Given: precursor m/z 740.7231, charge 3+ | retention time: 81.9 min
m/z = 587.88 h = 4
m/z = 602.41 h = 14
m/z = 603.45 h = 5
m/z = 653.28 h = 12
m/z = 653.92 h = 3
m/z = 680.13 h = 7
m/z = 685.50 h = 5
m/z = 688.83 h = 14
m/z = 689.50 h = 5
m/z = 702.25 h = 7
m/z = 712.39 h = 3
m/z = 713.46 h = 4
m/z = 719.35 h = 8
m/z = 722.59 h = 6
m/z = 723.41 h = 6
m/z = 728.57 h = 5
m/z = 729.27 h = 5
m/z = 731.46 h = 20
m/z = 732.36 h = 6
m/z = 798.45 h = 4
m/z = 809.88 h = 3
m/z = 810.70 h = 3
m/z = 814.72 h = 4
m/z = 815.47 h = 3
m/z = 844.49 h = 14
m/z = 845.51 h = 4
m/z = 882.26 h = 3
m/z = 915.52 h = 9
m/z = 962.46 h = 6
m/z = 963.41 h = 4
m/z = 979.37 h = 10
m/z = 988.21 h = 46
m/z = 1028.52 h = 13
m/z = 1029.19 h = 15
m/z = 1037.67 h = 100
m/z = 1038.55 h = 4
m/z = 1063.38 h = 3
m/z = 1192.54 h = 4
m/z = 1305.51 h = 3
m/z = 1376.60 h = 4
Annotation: 602.41 y5, 731.46 y6 +E, 844.49 y7 +I, 915.52 y8 +A, 1028.52 y9 +I, 702.25 b6, 815.47 b7 +L, 962.46 b8 +F, 1063.38 b9 +T, 1192.54 b10 +E, 1305.51 b11 +I, 653.28 b11^2, 1376.60 b12 +A, 688.83 b12^2, 988.21 b17^2, 1037.67 b18^2 +V, 713.46 y6-H2O, 798.45 b7-NH3, 587.88 b10-H2O^2, 732.36 y6 13C, 845.51 y7 13C, 963.41 b8 13C
Peptide call: WNTSNVLFTEIAIEDQLVK, probability 0.99
PTMs: none
Chemical formula: C101H158N24O32
Precursor mass error: +0.0 ppm
Matched intensity: 75%
Precursor neutral mass: 2219.147 Da

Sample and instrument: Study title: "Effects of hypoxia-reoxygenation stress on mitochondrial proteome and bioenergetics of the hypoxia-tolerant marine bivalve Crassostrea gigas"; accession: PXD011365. Sample source (organism): Magallana gigas. Experimental condition: material: gill mitochondria. The protease used was trypsin. Dissociation method: CID. The fragment scans are low resolution (about ±0.5 m/z).